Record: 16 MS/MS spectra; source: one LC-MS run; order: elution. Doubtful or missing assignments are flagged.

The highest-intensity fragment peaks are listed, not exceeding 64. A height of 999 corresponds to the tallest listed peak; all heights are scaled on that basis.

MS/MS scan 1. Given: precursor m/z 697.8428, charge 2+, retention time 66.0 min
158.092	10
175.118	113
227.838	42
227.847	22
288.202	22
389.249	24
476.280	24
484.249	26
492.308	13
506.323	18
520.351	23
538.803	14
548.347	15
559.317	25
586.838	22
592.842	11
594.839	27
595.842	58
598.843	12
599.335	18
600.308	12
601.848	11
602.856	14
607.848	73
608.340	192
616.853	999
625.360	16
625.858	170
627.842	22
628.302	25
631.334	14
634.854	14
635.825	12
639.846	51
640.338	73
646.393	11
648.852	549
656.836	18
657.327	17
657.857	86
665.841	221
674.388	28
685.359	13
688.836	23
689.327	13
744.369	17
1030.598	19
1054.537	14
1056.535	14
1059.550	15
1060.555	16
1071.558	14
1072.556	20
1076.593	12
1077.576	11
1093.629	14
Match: (tmtpro)-SRGS(ph)M(ox)STLR
Confidence: more likely than not
Alternative assignments: (tmtpro)-S(ph)RGSM(ox)STLR (less likely)
Positional isomers that this scan does not fully resolve.
Species: Homo sapiens
Assigned peaks (best match): 175.118 is y1, 288.202 is y2, 389.249 is y3, 476.280 is y4, 548.347 is b2, 158.092 is y1-NH3, 559.317 is y5-CH4SO, 674.388 is b4-H3PO4, 520.351 is a2, 648.852 is parent-H3PO4^2, 665.841 is parent-CH4SO^2, 688.836 is parent-H2O^2, 689.327 is parent-NH3^2

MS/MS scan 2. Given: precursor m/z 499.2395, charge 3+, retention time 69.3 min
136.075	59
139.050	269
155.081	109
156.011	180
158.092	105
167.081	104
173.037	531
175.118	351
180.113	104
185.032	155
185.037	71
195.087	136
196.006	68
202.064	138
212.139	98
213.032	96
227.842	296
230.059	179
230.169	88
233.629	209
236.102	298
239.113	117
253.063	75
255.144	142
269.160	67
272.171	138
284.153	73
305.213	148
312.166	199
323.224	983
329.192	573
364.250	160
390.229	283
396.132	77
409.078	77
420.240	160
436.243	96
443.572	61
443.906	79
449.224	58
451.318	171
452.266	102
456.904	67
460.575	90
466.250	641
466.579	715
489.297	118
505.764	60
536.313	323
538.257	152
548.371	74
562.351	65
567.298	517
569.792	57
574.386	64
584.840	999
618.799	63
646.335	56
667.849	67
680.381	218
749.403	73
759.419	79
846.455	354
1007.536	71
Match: (tmtpro)-SC(cam)PS(ph)ITHGPR
Confidence: more likely than not
Alternative assignments: (tmtpro)-S(ph)C(cam)PSITHGPR (less likely)
Positional isomers that this scan does not fully resolve.
Species: Homo sapiens
Assigned peaks (best match): 175.118 is y1, 272.171 is y2, 329.192 is y3, 466.250 is y4, 233.629 is y4^2, 567.298 is y5, 284.153 is y5^2, 680.381 is y6, 158.092 is y1-NH3, 255.144 is y2-NH3, 312.166 is y3-NH3, 449.224 is y4-NH3, 749.403 is y7-H3PO4, 846.455 is y8-H3PO4, 364.250 is a1, 466.579 is parent-H3PO4^3, 305.213 is tag ion

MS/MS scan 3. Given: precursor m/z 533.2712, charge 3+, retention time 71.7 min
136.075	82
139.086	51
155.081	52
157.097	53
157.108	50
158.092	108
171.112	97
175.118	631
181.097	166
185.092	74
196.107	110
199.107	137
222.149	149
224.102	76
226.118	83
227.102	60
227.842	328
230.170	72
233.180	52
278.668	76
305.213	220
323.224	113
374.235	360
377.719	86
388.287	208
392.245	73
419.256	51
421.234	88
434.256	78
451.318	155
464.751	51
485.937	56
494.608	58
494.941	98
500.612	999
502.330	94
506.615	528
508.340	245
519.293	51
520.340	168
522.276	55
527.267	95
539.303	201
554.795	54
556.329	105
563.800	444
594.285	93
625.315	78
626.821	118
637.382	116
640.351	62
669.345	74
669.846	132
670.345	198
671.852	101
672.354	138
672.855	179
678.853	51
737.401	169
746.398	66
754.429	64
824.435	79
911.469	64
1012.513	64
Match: (tmtpro)-S(ph)PTSSPTPQRR
Confidence: highly likely
Explained intensity: 42%
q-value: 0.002
Species: Homo sapiens
Residues the ladder does not order: P2-T3, P6-T7, P8-R10
Assigned peaks: 175.118 is y1, 556.329 is y4, 278.668 is y4^2, 754.429 is y6, 377.719 is y6^2, 421.234 is y7^2, 464.751 is y8^2, 563.800 is y10^2, 157.108 is y1-H2O, 158.092 is y1-NH3, 539.303 is y4-NH3, 640.351 is y5-NH3, 737.401 is y6-NH3, 824.435 is y7-NH3, 911.469 is y8-NH3, 1012.513 is y9-NH3, 554.795 is y10-H2O^2, 746.398 is b5-H3PO4, 500.612 is parent-H3PO4^3, 527.267 is parent-H2O^3, 305.213 is tag ion

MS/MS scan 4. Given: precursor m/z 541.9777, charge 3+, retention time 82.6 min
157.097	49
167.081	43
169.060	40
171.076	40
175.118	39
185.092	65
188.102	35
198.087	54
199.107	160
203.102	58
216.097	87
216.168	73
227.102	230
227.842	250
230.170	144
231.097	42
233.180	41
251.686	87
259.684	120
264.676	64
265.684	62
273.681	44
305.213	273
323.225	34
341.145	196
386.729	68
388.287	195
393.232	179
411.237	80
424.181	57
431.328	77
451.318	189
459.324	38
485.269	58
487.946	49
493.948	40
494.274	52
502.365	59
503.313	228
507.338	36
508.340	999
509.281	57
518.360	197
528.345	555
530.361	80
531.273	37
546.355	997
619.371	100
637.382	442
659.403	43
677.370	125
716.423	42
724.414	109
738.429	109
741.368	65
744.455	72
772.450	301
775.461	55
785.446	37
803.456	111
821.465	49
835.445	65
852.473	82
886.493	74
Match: (tmtpro)-SVTPGGPSEGK(tmtpro)
Confidence: almost certain
Explained intensity: 29%
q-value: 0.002
Species: Homo sapiens
Residues the ladder does not order: S1-G6
Assigned peaks: 451.318 is y1, 508.340 is y2, 637.382 is y3, 724.414 is y4, 821.465 is y5, 411.237 is y5^2, 803.456 is b6, 619.371 is y3-H2O, 785.446 is b6-H2O, 775.461 is a6, 305.213 is tag ion

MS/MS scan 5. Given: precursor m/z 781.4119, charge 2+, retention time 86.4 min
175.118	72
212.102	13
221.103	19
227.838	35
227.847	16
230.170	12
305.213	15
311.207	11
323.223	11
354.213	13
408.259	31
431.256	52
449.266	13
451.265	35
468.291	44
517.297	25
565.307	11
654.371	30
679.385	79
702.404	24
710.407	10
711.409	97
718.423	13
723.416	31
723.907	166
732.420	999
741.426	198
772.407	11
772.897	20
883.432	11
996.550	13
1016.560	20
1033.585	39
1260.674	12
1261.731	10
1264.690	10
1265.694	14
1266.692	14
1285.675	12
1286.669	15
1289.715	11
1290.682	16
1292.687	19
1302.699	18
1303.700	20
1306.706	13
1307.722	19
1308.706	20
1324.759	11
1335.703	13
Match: (tmtpro)-GS(ph)PTRPNPPVR
Confidence: highly likely
Explained intensity: 61%
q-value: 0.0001
Species: Homo sapiens
Residues the ladder does not order: G1-S2, P3-R5, P6-N7, P8-V10
Assigned peaks: 175.118 is y1, 468.291 is y4, 679.385 is y6, 1033.585 is y9, 517.297 is y9^2, 883.432 is b5, 354.213 is y3-NH3, 451.265 is y4-NH3, 565.307 is y5-NH3, 1016.560 is y9-NH3, 431.256 is b2-H3PO4, 996.550 is b7-H3PO4, 1289.715 is b10-H3PO4, 732.420 is parent-H3PO4^2, 772.407 is parent-H2O^2, 772.897 is parent-NH3^2, 212.102 is internal-PN, 305.213 is tag ion

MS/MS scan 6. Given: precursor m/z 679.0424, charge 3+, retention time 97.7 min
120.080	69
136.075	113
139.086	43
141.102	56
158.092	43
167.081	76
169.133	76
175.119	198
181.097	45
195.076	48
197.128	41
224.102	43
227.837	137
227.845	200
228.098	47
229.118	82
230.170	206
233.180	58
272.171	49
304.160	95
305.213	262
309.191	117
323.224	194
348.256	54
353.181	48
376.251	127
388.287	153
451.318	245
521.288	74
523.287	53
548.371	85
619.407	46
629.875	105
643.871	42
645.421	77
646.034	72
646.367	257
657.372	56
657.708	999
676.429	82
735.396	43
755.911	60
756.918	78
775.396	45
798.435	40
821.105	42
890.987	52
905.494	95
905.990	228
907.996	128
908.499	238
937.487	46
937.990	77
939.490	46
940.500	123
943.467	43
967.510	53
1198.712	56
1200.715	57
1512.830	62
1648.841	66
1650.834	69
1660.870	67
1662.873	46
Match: (tmtpro)-AM(ox)PEEEPVRGPAK(tmtpro)
Confidence: highly likely
Explained intensity: 31%
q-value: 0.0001
Species: Homo sapiens
Residues the ladder does not order: P3-E4, E5-R9, P11-A12
Assigned peaks: 451.318 is y1, 619.407 is y3, 676.429 is y4, 643.871 is y9^2, 1512.830 is y11, 756.918 is y11^2, 376.251 is b1, 523.287 is b2, 943.467 is b6-CH4SO, 348.256 is a1, 657.708 is parent-CH4SO^3, 305.213 is tag ion

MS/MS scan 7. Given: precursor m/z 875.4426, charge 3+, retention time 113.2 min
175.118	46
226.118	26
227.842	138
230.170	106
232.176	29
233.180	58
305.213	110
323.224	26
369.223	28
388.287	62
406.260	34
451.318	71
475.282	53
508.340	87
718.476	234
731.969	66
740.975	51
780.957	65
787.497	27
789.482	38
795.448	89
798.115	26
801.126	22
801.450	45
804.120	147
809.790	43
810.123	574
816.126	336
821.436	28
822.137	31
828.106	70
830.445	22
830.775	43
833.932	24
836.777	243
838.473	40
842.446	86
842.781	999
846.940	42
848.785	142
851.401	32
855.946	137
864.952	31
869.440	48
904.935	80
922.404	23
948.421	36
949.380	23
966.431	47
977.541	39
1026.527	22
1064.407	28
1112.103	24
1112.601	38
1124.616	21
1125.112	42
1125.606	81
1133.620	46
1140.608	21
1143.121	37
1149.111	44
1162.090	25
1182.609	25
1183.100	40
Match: (tmtpro)-TS(ph)SSSDDSK(tmtpro)RS(ph)PLGK(tmtpro)
Confidence: highly likely
Explained intensity: 40%
Species: Homo sapiens
Residues the ladder does not order: S3-D6, S8-S11, P12-L13
Assigned peaks: 451.318 is y1, 508.340 is y2, 718.476 is y4, 780.957 is y8^2, 838.473 is y9^2, 1026.527 is y13^2, 406.260 is b1, 949.380 is b6, 1064.407 is b7, 787.497 is y5-H3PO4, 731.969 is y8-H3PO4^2, 789.482 is y9-H3PO4^2, 977.541 is y13-H3PO4^2, 475.282 is b2-H3PO4, 851.401 is b6-H3PO4, 966.431 is b7-H3PO4, 821.436 is b10-H3PO4^2, 904.935 is b11-H3PO4^2, 842.781 is parent-H3PO4^3, 869.440 is parent-H2O^3, 305.213 is tag ion

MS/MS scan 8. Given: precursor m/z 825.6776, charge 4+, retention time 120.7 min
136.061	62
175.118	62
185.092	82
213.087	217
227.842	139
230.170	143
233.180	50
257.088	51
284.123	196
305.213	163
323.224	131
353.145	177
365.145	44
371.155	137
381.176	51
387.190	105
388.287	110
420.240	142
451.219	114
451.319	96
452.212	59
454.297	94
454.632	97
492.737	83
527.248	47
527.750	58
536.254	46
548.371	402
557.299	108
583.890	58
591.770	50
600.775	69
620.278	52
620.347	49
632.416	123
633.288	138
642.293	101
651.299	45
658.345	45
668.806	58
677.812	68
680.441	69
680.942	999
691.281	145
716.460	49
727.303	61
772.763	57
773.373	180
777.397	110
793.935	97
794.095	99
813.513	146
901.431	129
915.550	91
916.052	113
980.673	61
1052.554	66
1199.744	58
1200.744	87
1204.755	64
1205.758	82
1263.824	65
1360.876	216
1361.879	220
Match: (tmtpro)-DHTDQT(ph)SETAPDASVPPSVK(tmtpro)PK(tmtpro)
Confidence: more likely than not
Alternative assignments: (tmtpro)-DHTDQTS(ph)ETAPDASVPPSVK(tmtpro)PK(tmtpro) (less likely)
Positional isomers that this scan does not fully resolve.
Species: Homo sapiens
Assigned peaks (best match): 451.319 is y1, 548.371 is y2, 980.673 is y3, 583.890 is y5^2, 1263.824 is y6, 632.416 is y6^2, 1360.876 is y7, 680.942 is y7^2, 454.297 is y7^3, 915.550 is y12^2, 420.240 is b1, 557.299 is b2, 658.345 is b3, 773.373 is b4, 387.190 is b4^2, 901.431 is b5, 451.219 is b5^2, 492.737 is b6-H3PO4^2, 536.254 is b7-H3PO4^2, 600.775 is b8-H3PO4^2, 651.299 is b9-H3PO4^2, 691.281 is b9-H2O^2, 185.092 is internal-PS, 213.087 is internal-PD, 284.123 is internal-APD, 371.155 is internal-PDAS, 716.460 is internal-PSVK(tmtpro), 813.513 is internal-PPSVK(tmtpro), 305.213 is tag ion, 454.632 is y7^3 iso1, 916.052 is y12^2 iso1, 1361.879 is y7 iso1

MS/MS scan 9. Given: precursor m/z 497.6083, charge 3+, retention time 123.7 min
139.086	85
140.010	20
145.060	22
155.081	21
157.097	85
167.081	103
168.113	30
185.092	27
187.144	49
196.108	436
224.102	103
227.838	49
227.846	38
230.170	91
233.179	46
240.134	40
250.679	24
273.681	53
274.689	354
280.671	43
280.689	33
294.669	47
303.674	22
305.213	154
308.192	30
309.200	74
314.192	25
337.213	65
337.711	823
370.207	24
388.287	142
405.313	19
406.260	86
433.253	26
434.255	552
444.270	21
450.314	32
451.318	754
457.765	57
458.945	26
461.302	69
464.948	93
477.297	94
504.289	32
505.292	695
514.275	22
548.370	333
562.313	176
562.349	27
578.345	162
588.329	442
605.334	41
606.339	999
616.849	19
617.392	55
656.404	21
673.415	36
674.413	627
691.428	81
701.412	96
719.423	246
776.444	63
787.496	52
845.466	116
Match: (tmtpro)-EATLGS(ph)PK(tmtpro)
Confidence: almost certain
Explained intensity: 75%
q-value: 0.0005
Species: Homo sapiens
Residues the ladder does not order: none
Assigned peaks: 451.318 is y1, 548.370 is y2, 274.689 is y2^2, 434.255 is b1, 505.292 is b2, 606.339 is b3, 719.423 is b4, 776.444 is b5, 617.392 is y3-H3PO4, 309.200 is y3-H3PO4^2, 674.413 is y4-H3PO4, 337.711 is y4-H3PO4^2, 787.496 is y5-H3PO4, 588.329 is b3-H2O, 701.412 is b4-H2O, 845.466 is b6-H3PO4, 406.260 is a1, 477.297 is a2, 578.345 is a3, 691.428 is a4, 464.948 is parent-H3PO4^3, 305.213 is tag ion

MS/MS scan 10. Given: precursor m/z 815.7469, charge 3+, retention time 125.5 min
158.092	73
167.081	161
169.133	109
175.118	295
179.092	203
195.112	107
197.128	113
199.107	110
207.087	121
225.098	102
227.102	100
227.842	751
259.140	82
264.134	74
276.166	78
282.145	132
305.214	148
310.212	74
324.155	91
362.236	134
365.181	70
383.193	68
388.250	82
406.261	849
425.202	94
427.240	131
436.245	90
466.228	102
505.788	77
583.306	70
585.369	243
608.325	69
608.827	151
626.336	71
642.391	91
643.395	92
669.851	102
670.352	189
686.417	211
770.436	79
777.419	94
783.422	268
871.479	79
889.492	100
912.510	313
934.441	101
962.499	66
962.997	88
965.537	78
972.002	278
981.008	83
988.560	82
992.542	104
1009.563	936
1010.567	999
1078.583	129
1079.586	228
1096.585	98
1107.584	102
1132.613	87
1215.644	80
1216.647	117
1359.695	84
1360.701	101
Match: (tmtpro)-TPPSTTVGSHS(ph)PPETPVLTR
Confidence: almost certain
Explained intensity: 57%
Species: Homo sapiens
Residues the ladder does not order: P2-T6, G8-S9, H10-S11, P13-E14, P16-L18
Assigned peaks: 175.118 is y1, 276.166 is y2, 585.369 is y5, 686.417 is y6, 912.510 is y8, 1009.563 is y9, 406.261 is b1, 889.492 is b6, 988.560 is b7, 1132.613 is b9, 158.092 is y1-NH3, 259.140 is y2-NH3, 992.542 is y9-NH3, 1078.583 is y10-H3PO4, 1215.644 is y11-H3PO4, 608.325 is y11-H3PO4^2, 1359.695 is y13-H3PO4, 770.436 is b5-H2O, 871.479 is b6-H2O, 626.336 is b10-H2O^2, 669.851 is b11-H3PO4^2, 264.134 is internal-PPS-H2O, 282.145 is internal-PPS, 310.212 is internal-PVL, 324.155 is internal-PPE, 383.193 is internal-PPST, 425.202 is internal-PPET, 583.306 is internal-PPSTTV, 305.214 is tag ion, 1010.567 is y9 iso1, 1216.647 is y11-H3PO4 iso1, 1360.701 is y13-H3PO4 iso1

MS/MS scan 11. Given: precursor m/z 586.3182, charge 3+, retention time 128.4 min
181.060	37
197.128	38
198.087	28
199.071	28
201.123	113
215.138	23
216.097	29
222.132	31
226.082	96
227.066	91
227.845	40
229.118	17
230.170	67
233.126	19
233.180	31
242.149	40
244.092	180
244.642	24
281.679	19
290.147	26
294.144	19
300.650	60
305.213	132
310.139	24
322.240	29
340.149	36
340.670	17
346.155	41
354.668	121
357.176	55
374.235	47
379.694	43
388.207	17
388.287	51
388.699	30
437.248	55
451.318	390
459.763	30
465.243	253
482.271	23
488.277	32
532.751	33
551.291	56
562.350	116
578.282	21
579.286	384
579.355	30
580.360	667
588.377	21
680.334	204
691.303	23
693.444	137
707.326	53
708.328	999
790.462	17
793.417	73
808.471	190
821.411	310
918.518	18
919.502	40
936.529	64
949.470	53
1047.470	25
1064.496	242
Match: (tmtpro)-C(cam)NELQDIEK(tmtpro)
Confidence: almost certain
Explained intensity: 80%
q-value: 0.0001
Residues the ladder does not order: none
Assigned peaks: 451.318 is y1, 580.360 is y2, 693.444 is y3, 808.471 is y4, 936.529 is y5, 465.243 is b1, 579.286 is b2, 708.328 is b3, 821.411 is b4, 949.470 is b5, 1064.496 is b6, 562.350 is y2-H2O, 281.679 is y2-H2O^2, 790.462 is y4-H2O, 918.518 is y5-H2O, 919.502 is y5-NH3, 459.763 is y5-H2O^2, 691.303 is b3-NH3, 1047.470 is b6-NH3, 437.248 is a1, 551.291 is a2, 680.334 is a3, 793.417 is a4, 201.123 is internal-DI-CO, 216.097 is internal-NE-CO, 226.082 is internal-NE-H2O, 229.118 is internal-DI, 242.149 is internal-LQ, 244.092 is internal-NE, 357.176 is internal-NEL, 305.213 is tag ion

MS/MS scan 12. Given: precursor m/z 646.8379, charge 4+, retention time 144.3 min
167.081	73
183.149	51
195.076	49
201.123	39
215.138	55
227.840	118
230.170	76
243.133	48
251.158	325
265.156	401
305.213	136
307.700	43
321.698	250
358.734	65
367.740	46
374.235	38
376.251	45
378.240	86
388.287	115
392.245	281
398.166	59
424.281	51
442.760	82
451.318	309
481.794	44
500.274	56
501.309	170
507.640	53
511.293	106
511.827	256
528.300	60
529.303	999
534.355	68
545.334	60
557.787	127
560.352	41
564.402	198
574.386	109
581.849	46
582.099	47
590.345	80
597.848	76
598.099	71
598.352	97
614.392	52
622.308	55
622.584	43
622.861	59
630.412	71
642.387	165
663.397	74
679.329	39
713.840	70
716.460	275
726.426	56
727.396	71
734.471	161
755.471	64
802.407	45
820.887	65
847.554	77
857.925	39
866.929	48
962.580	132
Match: (tmtpro)-AVDK(tmtpro)PPS(ph)PS(ph)PIEM(ox)K(tmtpro)
Confidence: highly likely
Explained intensity: 16%
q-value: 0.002
Species: Homo sapiens
Residues the ladder does not order: V2-D3, P6-I11
Assigned peaks: 451.318 is y1, 598.352 is y2, 727.396 is y3, 376.251 is b1, 590.345 is b3, 511.827 is b4^2, 560.352 is b5^2, 534.355 is y2-CH4SO, 663.397 is y3-CH4SO, 305.213 is tag ion

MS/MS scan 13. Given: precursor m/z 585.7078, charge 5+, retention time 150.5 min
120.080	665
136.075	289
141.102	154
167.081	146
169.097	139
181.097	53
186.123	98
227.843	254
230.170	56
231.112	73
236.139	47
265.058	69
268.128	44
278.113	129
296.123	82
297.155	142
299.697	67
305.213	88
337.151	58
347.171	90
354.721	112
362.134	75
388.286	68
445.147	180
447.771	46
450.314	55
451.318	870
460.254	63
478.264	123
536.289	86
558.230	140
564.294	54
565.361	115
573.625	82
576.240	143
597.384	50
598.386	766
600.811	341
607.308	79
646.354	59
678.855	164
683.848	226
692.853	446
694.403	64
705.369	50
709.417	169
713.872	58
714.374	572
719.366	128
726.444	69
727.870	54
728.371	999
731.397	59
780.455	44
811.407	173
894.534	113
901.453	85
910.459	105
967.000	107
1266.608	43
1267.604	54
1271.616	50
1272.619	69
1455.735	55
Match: (tmtpro)-EASRPPEEPSAPS(ph)PTLPAQFK(tmtpro)
Confidence: highly likely
Explained intensity: 62%
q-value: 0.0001
Species: Homo sapiens
Residues the ladder does not order: E1-E7, P9-S10, P12-L16, P17-A18
Assigned peaks: 451.318 is y1, 598.386 is y2, 299.697 is y2^2, 726.444 is y3, 894.534 is y5, 447.771 is y5^2, 536.289 is b7^2, 600.811 is b8^2, 692.853 is b10^2, 1455.735 is b11, 728.371 is b11^2, 709.417 is y3-NH3, 780.455 is y4-NH3, 731.397 is b4-NH3, 683.848 is b10-H2O^2, 719.366 is b11-H2O^2, 811.407 is b13-H3PO4^2, 910.459 is b15-H3PO4^2, 967.000 is b16-H3PO4^2, 141.102 is internal-AP-CO, 169.097 is internal-AP, 265.058 is internal-PS(ph), 297.155 is internal-PAQ, 347.171 is internal-AQF, 576.240 is internal-PS(ph)PTL, 120.080 is Imm-F, 305.213 is tag ion

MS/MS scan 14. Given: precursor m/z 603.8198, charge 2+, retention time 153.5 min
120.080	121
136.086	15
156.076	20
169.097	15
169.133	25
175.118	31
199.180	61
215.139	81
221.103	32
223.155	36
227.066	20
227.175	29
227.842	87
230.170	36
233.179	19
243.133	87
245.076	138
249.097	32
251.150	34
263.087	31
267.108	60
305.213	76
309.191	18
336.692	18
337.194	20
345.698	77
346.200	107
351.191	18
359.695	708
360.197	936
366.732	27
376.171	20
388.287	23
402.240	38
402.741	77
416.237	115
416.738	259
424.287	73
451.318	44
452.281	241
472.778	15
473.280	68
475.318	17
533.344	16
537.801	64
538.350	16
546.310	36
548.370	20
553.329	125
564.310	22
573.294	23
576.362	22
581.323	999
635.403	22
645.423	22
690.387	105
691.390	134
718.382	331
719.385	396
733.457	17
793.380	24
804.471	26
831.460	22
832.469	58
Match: (tmtpro)-FEHLLED
Confidence: highly likely
Explained intensity: 37%
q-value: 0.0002
Species: Homo sapiens
Residues the ladder does not order: E6-D7
Assigned peaks: 263.087 is y2, 376.171 is y3, 452.281 is b1, 581.323 is b2, 718.382 is b3, 831.460 is b4, 416.237 is b4^2, 472.778 is b5^2, 245.076 is y2-H2O, 424.287 is a1, 553.329 is a2, 690.387 is a3, 120.080 is Imm-F, 305.213 is tag ion

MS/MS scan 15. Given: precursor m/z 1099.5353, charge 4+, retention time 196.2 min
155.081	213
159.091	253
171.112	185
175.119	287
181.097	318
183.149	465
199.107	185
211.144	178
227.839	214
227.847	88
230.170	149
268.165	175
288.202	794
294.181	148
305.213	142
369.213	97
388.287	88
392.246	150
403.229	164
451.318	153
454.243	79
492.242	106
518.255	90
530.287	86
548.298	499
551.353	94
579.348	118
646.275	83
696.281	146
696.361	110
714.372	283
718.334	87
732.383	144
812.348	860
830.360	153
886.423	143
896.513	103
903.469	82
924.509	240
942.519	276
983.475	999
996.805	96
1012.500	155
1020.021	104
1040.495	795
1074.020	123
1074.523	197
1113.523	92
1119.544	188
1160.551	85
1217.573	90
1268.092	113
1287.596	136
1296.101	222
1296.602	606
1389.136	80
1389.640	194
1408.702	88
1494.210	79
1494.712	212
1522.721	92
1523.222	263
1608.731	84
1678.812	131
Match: (tmtpro)-SSS(ph)PSPLPTLGPLWGTNGDGDETAEK(tmtpro)EPPAAEDDIR
Confidence: more likely than not
Alternative assignments: (tmtpro)-SS(ph)SPSPLPTLGPLWGTNGDGDETAEK(tmtpro)EPPAAEDDIR (less likely)
Positional isomers that this scan does not fully resolve.
Species: Homo sapiens
Assigned peaks (best match): 175.119 is y1, 288.202 is y2, 403.229 is y3, 518.255 is y4, 718.334 is y6, 886.423 is y8, 983.475 is y9, 492.242 is y9^2, 1074.020 is y17^2, 1296.101 is y22^2, 1389.136 is y23^2, 1494.210 is y25^2, 1522.721 is y26^2, 392.246 is b1, 646.275 is b3, 830.360 is b5, 1040.495 is b7, 1408.702 is b11, 1287.596 is y22-NH3^2, 548.298 is b3-H3PO4, 732.383 is b5-H3PO4, 812.348 is b5-H2O, 942.519 is b7-H3PO4, 1119.544 is b8-H2O, 1012.500 is a7, 155.081 is internal-GP, 171.112 is internal-LG, 181.097 is internal-PT-H2O, 183.149 is internal-PL-CO, 199.107 is internal-PT, 211.144 is internal-PL, 268.165 is internal-LGP, 369.213 is internal-PTLG, 454.243 is internal-GPLW, 579.348 is internal-PLPTLG, 159.091 is Imm-W, 305.213 is tag ion, 1074.523 is y17^2 iso1, 1296.602 is y22^2 iso1, 1389.640 is y23^2 iso1, 1494.712 is y25^2 iso1, 1523.222 is y26^2 iso1

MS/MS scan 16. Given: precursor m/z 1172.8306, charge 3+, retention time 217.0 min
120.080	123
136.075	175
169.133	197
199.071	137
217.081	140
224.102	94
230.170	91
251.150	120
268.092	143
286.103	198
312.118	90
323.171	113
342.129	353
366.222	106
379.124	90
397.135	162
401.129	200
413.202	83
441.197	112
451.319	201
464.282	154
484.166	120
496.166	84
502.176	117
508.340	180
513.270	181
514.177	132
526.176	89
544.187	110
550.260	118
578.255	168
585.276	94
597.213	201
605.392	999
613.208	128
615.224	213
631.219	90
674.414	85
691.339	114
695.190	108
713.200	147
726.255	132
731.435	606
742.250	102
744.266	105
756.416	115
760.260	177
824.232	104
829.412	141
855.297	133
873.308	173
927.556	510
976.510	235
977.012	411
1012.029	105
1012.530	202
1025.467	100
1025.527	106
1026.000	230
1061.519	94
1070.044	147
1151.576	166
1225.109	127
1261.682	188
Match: (ac)-ASES(ph)DTEEFYDAPEDVHLGGGYPVGS(ph)PGK(tmtpro)
Confidence: about even
Alternative assignments: (ac)-AS(ph)ESDTEEFYDAPEDVHLGGGYPVGS(ph)PGK(tmtpro) (about even)
Positional isomers that this scan does not fully resolve.
Species: Homo sapiens
Assigned peaks (best match): 451.319 is y1, 508.340 is y2, 605.392 is y3, 829.412 is y5, 1025.527 is y7, 513.270 is y7^2, 713.200 is b6, 674.414 is y4-H3PO4, 731.435 is y5-H3PO4, 366.222 is y5-H3PO4^2, 927.556 is y7-H3PO4, 464.282 is y7-H3PO4^2, 1261.682 is y11-H3PO4, 756.416 is y13-H3PO4^2, 976.510 is y17-H3PO4^2, 1012.029 is y18-H3PO4^2, 312.118 is b3-H2O, 514.177 is b5-H3PO4, 615.224 is b6-H3PO4, 695.190 is b6-H2O, 744.266 is b7-H3PO4, 824.232 is b7-H2O, 873.308 is b8-H3PO4, 199.071 is internal-SE-H2O, 217.081 is internal-SE, 251.150 is internal-HL, 342.129 is internal-PED, 441.197 is internal-PEDV, 578.255 is internal-PEDVH, 691.339 is internal-PEDVHL, 120.080 is Imm-F, 136.075 is Imm-Y, 977.012 is y17-H3PO4^2 iso1, 1012.530 is y18-H3PO4^2 iso1

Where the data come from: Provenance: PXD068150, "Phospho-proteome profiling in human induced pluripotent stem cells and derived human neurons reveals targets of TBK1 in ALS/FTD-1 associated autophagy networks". Source organism: Homo sapiens. The study identifies TBK1 phosphorylation targets linked to ALS/FTD by comparing isogenic induced pluripotent stem cell lines with different TBK1 genotypes, both as proliferating stem cells and as induced excitatory neurons. Samples were multiplexed with TMTpro 18-plex labels and analysed by phosphoproteomics normalised to protein abundance. Conditions of this sample: method: TMTpro 18-plex, Orbitrap HCD MS2. Enzyme used for proteolysis: trypsin. Fragmentation: HCD.